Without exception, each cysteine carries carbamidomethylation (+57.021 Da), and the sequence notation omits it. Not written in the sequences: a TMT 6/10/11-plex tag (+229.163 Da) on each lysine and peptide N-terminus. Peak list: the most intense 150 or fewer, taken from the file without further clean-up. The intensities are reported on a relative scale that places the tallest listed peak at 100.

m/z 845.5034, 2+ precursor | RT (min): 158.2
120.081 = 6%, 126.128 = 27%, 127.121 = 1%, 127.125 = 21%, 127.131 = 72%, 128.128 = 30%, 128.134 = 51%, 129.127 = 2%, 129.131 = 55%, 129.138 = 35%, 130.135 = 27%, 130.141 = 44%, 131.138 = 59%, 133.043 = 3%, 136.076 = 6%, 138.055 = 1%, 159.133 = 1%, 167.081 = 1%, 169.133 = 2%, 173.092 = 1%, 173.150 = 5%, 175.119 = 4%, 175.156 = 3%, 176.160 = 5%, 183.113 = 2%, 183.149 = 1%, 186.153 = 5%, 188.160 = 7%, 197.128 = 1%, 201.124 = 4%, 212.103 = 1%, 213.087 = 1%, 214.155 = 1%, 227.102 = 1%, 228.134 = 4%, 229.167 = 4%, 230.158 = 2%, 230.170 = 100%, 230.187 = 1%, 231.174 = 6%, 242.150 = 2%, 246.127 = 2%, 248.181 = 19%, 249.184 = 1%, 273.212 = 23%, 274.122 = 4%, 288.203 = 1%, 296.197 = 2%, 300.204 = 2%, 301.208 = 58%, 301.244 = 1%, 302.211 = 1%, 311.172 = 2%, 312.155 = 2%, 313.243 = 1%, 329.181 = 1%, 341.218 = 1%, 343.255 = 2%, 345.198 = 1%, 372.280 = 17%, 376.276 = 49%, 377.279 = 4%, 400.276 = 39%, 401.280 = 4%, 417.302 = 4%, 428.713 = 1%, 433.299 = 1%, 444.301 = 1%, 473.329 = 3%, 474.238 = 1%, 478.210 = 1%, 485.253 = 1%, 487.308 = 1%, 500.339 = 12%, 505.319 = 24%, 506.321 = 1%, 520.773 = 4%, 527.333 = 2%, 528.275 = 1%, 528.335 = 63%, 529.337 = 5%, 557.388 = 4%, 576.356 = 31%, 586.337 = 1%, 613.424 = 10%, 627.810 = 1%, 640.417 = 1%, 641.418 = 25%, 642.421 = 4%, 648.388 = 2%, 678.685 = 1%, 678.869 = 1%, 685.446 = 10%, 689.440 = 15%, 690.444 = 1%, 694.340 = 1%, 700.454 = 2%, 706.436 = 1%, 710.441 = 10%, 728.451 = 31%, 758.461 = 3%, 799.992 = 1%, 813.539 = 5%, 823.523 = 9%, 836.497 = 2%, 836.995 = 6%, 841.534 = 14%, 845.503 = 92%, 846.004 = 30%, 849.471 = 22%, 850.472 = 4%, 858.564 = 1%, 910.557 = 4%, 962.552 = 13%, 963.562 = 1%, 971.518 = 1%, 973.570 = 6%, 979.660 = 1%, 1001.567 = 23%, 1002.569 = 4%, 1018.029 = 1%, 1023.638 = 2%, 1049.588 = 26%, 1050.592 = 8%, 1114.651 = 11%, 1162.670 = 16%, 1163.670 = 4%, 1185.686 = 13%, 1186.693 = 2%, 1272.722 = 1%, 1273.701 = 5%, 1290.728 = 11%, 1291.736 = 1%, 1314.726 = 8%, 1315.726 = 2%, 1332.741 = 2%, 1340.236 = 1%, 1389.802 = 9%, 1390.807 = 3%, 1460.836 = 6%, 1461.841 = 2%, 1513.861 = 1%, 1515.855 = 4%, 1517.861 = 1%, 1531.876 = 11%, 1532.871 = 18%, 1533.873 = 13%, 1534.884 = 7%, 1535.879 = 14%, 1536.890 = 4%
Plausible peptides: {"AVQLSLCLAEK": "99%"}
Modified residues: only the fixed ones
Monoisotopic mass: 1688.9901 Da
Intensity explained: 85%
Taxon: Homo sapiens
Measured neutral mass: 1688.992 Da
Residues whose order the peaks leave open: none
Marked peaks:
- reporter ion, 126.128
- reporter ion, 127.121
- reporter ion, 127.125
- reporter ion, 127.131
- reporter ion, 128.128
- reporter ion, 128.134
- reporter ion, 129.127
- reporter ion, 129.131
- reporter ion, 129.138
- reporter ion, 130.135
- reporter ion, 130.141
- reporter ion, 131.138
- immonium C(cam), 133.043
- internal LS-H2O, 183.113
- internal LS, 201.124
- internal QL-CO, 214.155
- internal VQ, 228.134
- cleaved tag, 230.170
- cleaved tag 13C, 231.174
- internal QL, 242.150
- internal LC-CO, 246.127
- a1, 273.212
- internal LC, 274.122
- b1, 301.208
- b1 13C, 302.211
- internal QLS-H2O, 311.172
- internal QLS, 329.181
- internal VQL, 341.218
- a2, 372.280
- y1, 376.276
- y1 13C, 377.279
- b2, 400.276
- b2 13C, 401.280
- internal LSLC, 474.238
- y2-H2O, 487.308
- a3, 500.339
- y2, 505.319
- y2 13C, 506.321
- b3, 528.335
- b3 13C, 529.337
- y3, 576.356
- a4, 613.424
- b4, 641.418
- b4 13C, 642.421
- y4, 689.440
- y4 13C, 690.444
- a5, 700.454
- b5-H2O, 710.441
- b5, 728.451
- a6, 813.539
- b6-H2O, 823.523
- p-H2O 2+, 836.497
- p-NH3 2+, 836.995
- b6, 841.534
- p 2+, 845.503
- p 2+ 13C, 846.004
- y5, 849.471
- y5 13C, 850.472
- y6, 962.552
- y6 13C, 963.562
- a7, 973.570
- b7, 1001.567
- b7 13C, 1002.569
- y7, 1049.588
- y7 13C, 1050.592
- b8, 1114.651
- y8, 1162.670
- y8 13C, 1163.670
- b9, 1185.686
- b9 13C, 1186.693
- y9-H2O, 1272.722
- y9-NH3, 1273.701
- y9, 1290.728
- y9 13C, 1291.736
- b10, 1314.726
- b10 13C, 1315.726
- y10, 1389.802
- y10 13C, 1390.807

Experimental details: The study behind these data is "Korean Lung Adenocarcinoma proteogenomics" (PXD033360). Sample from Homo sapiens. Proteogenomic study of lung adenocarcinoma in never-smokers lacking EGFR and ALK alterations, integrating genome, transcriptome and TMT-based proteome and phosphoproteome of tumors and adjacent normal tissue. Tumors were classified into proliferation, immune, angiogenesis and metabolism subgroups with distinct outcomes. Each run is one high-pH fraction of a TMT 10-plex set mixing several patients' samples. Experimental condition: material: lung tissue; clinical group: never-smoker lung adenocarcinoma without EGFR or ALK alteration; extract: tryptic peptides, high-pH reversed-phase fraction, global proteome; fraction: 17. Digested with trypsin. Fragmentation by HCD; spectra measured on Q Exactive.